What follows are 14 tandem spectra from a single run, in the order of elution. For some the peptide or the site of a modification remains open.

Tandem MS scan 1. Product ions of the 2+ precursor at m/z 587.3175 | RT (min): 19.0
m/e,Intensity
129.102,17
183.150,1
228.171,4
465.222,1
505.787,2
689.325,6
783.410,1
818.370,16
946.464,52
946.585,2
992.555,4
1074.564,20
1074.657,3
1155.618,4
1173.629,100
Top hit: VKKETRYSY
Match confidence: high, 99%
Also possible: none found
Modifications: none; Precursor neutral mass: 1172.620 Da
Annotation: b2 at 228.171 | y7-NH3++ at 465.222 | y5 at 689.325 | y6 at 818.370 | y7 at 946.464 | b8 at 992.555 | y8 at 1074.564 | precursor at 1173.629

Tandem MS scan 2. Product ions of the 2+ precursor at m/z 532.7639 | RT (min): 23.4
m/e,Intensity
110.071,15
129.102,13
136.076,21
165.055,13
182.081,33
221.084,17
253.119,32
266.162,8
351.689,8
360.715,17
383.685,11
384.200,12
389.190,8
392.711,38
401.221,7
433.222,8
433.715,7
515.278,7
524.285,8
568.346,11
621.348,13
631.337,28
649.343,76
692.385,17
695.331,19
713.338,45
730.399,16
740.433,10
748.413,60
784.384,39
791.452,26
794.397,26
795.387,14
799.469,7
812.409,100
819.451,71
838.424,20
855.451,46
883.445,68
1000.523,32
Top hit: HKVNSM[Oxidation]VAY
Match confidence: high, 99%
Also possible: none found
Modifications: oxidation on M6; Precursor neutral mass: 1063.513 Da
Annotation: imm. H at 110.071 | imm. Y at 136.076 | y1 at 182.081 | y2 at 253.119 | b2 at 266.162 | b8-H2O++ at 433.222 | b8-NH3++ at 433.715 | b6-CH4SO at 649.343 | b6-H2O at 695.331 | b6 at 713.338 | b7-CH4SO at 748.413 | b7-H2O at 794.397 | b7-NH3 at 795.387 | b7 at 812.409 | b8-CH4SO at 819.451 | a8 at 855.451 | b8 at 883.445

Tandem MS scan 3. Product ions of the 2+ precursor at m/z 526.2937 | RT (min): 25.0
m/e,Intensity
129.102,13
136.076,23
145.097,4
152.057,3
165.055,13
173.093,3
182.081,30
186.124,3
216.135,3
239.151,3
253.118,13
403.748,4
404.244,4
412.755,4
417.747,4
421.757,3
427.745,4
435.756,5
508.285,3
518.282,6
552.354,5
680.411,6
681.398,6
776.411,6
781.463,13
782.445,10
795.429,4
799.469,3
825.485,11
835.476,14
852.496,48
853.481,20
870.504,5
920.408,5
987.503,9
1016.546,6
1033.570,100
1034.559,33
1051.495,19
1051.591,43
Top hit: QKKAIETAY
Match confidence: fairly high, 90%
Also possible: none found
Modifications: none; Precursor neutral mass: 1050.573 Da
Annotation: imm. Y at 136.076 | y1 at 182.081 | b2-H2O at 239.151 | y2 at 253.118 | b8++ at 435.756 | b5-NH3 at 552.354 | b6-H2O at 680.411 | b6-NH3 at 681.398 | b7-H2O at 781.463 | b7-NH3 at 782.445 | y7 at 795.429 | b7 at 799.469 | b8-H2O at 852.496 | b8-NH3 at 853.481 | b8 at 870.504

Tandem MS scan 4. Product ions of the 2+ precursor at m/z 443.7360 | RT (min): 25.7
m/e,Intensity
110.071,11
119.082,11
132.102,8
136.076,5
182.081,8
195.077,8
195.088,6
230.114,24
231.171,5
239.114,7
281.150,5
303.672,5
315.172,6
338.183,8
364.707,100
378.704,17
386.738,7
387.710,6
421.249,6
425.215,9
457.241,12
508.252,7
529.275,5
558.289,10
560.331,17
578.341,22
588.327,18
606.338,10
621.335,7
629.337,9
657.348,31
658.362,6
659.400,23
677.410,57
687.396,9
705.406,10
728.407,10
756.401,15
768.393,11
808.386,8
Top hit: TQVTHSTL
Match confidence: high, 98%
Also possible: none found
Modifications: none; Precursor neutral mass: 885.457 Da
Annotation: imm. H at 110.071 | y1 at 132.102 | b2 at 230.114 | y4 at 457.241 | y5 at 558.289 | y7-NH3 at 768.393

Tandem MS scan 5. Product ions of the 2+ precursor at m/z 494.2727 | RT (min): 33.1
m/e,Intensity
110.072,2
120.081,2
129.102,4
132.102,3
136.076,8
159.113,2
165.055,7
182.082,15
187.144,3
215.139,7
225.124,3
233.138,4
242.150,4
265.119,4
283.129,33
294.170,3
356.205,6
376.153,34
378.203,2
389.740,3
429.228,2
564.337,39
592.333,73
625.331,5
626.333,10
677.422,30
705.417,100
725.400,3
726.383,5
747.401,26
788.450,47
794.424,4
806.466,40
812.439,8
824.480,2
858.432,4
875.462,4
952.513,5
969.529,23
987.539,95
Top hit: AQRHVLTY
Match confidence: high, 99%
Also possible: none found
Modifications: none; Precursor neutral mass: 986.531 Da
Annotation: imm. H at 110.072 | imm. Y at 136.076 | y1 at 182.082 | LT-CO internal at 187.144 | LT internal at 215.139 | y2-H2O at 265.119 | y2 at 283.129 | RH internal at 294.170 | b3 at 356.205 | y3-H2O at 378.203 | a5 at 564.337 | b5 at 592.333 | a6 at 677.422 | b6 at 705.417 | y6 at 788.450 | b7 at 806.466 | precursor at 987.539

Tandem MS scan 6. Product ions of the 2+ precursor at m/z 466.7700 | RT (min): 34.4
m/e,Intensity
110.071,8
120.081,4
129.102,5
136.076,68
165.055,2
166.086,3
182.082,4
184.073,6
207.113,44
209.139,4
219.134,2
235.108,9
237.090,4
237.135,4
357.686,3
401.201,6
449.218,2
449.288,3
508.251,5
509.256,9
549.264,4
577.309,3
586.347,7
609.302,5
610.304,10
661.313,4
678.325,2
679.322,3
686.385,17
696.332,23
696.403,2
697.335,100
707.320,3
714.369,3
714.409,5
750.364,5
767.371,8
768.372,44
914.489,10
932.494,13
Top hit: HVVIHQSL
Match confidence: fairly high, 90%
Also possible: none found
Modifications: none; Precursor neutral mass: 931.525 Da
Annotation: imm. H at 110.071 | a2 at 209.139 | y2 at 219.134 | b2 at 237.135 | b4 at 449.288 | b5 at 586.347 | y6 at 696.403 | b6 at 714.409

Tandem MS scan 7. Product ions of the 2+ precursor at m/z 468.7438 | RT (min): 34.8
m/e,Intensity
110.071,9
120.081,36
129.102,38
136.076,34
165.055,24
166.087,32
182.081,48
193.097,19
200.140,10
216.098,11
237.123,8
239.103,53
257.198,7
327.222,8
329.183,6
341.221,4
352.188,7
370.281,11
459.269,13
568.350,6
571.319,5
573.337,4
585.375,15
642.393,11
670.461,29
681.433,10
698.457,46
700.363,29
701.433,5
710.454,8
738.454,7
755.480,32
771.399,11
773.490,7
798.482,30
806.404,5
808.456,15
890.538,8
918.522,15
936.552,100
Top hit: AKVGSQEAF
Match confidence: fairly high, 85%
Also possible: AKESVNAAF (very low, 15%)
Different peptides fit this precursor.
Modifications: none; Precursor neutral mass: 935.473 Da
Annotation under the best match: imm. F at 120.081 | y1 at 166.087 | b2 at 200.140 | y2 at 237.123 | b6 at 571.319 | b7 at 700.363 | b8 at 771.399
Likely interfering peptide: KKISQLGY [z=2] - y1 at 182.081 | y2 at 239.103 | b2 at 257.198 | y3 at 352.188 | b3 at 370.281 | b5 at 585.375 | b6 at 698.457 | b7 at 755.480 | y7 at 808.456

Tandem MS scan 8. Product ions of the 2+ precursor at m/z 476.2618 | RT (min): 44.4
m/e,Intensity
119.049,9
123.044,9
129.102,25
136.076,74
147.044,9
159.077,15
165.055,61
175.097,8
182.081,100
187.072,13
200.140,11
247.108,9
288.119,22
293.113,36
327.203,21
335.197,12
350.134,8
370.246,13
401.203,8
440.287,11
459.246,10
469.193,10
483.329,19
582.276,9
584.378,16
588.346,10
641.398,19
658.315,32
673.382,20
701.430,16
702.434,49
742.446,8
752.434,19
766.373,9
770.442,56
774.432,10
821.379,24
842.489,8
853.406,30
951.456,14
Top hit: AKAVLTGEY
Match confidence: high, 99%
Also possible: none found
Modifications: none; Precursor neutral mass: 950.509 Da
Annotation: imm. Y at 136.076 | TG internal at 159.077 | y1 at 182.081 | GE internal at 187.072 | b2 at 200.140 | TGE internal at 288.119 | y2-H2O at 293.113 | y3-H2O at 350.134 | b4 at 370.246 | LTGE internal at 401.203 | y4 at 469.193 | b5 at 483.329 | y5 at 582.276 | b6 at 584.378 | b7 at 641.398 | a8 at 742.446 | b8-H2O at 752.434 | b8 at 770.442

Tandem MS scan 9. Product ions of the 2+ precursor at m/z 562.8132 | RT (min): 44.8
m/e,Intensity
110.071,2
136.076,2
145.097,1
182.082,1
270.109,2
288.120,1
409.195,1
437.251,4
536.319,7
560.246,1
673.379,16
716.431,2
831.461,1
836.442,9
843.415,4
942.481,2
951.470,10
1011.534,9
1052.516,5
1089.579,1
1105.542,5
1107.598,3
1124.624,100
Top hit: HRDERVLSL
Match confidence: fairly high, 90%
Also possible: none found
Modifications: none; Precursor neutral mass: 1123.612 Da
Annotation: imm. H at 110.071 | b3 at 409.195 | y6 at 716.431 | y7 at 831.461 | precursor at 1124.624
Likely interfering peptide: ATDYHVRVY [z=2] - y1 at 182.082 | b3 at 288.120 | y3 at 437.251 | y4 at 536.319 | y5 at 673.379 | y6 at 836.442 | b7 at 843.415 | b8 at 942.481 | y7 at 951.470 | y8 at 1052.516

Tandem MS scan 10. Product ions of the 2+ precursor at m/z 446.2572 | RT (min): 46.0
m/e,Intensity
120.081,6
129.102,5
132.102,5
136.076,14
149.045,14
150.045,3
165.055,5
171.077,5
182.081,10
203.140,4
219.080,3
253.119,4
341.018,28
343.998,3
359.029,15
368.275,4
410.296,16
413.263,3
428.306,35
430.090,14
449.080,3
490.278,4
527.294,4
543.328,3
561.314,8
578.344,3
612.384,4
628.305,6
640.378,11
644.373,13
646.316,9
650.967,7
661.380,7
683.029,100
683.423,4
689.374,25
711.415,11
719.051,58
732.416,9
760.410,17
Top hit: YRAVAQAL
Match confidence: high, 98%
Also possible: none found
Modifications: none; Precursor neutral mass: 890.500 Da
Annotation: y1 at 132.102 | imm. Y at 136.076 | y2 at 203.140 | b4 at 490.278 | b5 at 561.314 | a6 at 661.380 | b6 at 689.374 | y7-NH3 at 711.415 | a7 at 732.416 | b7 at 760.410

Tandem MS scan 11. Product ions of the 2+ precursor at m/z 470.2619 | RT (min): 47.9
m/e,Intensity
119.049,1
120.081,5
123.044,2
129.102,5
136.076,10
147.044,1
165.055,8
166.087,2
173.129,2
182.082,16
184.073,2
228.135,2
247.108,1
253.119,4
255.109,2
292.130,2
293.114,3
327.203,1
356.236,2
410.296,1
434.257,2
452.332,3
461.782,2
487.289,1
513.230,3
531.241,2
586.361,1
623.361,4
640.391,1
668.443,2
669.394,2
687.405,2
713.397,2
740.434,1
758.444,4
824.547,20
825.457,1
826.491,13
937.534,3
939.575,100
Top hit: SKGITVTAY
Match confidence: high, 98%
Also possible: none found
Modifications: none; Precursor neutral mass: 938.509 Da
Annotation: imm. Y at 136.076 | y1 at 182.082 | y2 at 253.119 | b5 at 487.289 | b6 at 586.361 | b7-H2O at 669.394 | b7 at 687.405 | b8-H2O at 740.434 | b8 at 758.444

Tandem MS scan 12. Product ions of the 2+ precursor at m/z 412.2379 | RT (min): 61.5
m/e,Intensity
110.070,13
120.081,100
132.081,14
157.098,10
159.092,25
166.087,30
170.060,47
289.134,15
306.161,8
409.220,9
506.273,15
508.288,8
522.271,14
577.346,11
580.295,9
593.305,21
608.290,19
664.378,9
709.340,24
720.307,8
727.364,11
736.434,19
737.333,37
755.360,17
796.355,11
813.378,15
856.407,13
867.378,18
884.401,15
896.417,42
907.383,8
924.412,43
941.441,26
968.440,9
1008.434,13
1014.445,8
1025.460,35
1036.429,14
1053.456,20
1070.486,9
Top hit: SIAHPSVI
Match confidence: low, 50%
Also possible: SPSLHAVL (very low, 5%)
Different peptides fit this precursor.
Precursor neutral mass: 822.461 Da
Annotation under the best match: imm. H at 110.070 | b4 at 409.220 | b5 at 506.273 | b6 at 593.305 | y7 at 736.434

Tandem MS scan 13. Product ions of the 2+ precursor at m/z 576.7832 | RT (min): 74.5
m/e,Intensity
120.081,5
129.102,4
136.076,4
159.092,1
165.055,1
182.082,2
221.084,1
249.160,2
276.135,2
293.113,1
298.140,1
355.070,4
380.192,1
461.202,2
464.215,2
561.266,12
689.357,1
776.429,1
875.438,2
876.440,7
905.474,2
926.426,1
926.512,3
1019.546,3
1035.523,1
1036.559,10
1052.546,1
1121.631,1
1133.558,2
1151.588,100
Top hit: YLDSIPPGQY
Match confidence: fairly high, 90%
Also possible: none found
Modifications: none; Precursor neutral mass: 1151.552 Da
Annotation: imm. Y at 136.076 | y1 at 182.082 | a2 at 249.160 | y2-NH3 at 293.113 | b4-H2O at 461.202 | y4 at 464.215 | y5 at 561.266 | b6 at 689.357

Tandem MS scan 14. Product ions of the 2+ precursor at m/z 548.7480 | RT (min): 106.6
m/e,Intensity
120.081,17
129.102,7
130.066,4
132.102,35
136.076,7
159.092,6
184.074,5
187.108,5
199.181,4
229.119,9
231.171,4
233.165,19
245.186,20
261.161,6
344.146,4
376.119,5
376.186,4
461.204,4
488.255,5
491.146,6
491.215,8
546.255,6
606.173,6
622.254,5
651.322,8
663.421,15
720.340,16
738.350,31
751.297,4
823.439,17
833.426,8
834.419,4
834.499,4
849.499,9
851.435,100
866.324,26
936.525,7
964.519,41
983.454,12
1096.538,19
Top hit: FIDDMEDVL
Match confidence: high, 99%
Also possible: none found
Modifications: none; Precursor neutral mass: 1095.481 Da
Annotation: imm. F at 120.081 | y1 at 132.102 | y2 at 231.171 | a2 at 233.165 | b2 at 261.161 | IDD internal at 344.146 | DME internal at 376.119 | b3 at 376.186 | DDME internal at 491.146 | b4 at 491.215 | b5 at 622.254 | b6 at 751.297 | b7 at 866.324

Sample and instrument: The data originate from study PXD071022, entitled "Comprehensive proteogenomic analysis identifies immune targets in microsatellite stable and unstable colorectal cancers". Taxon: Homo sapiens. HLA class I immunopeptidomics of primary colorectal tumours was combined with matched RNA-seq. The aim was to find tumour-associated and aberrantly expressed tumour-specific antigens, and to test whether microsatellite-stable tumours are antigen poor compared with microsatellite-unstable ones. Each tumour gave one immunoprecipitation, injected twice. Sample conditions: material: primary tumor tissue (colon); clinical group: colorectal adenocarcinoma; extract: HLA class I peptides (W6/32 immunoprecipitation). Keep in mind that nobody digested this sample with a protease before measuring it. These spectra were measured on Orbitrap Ascend.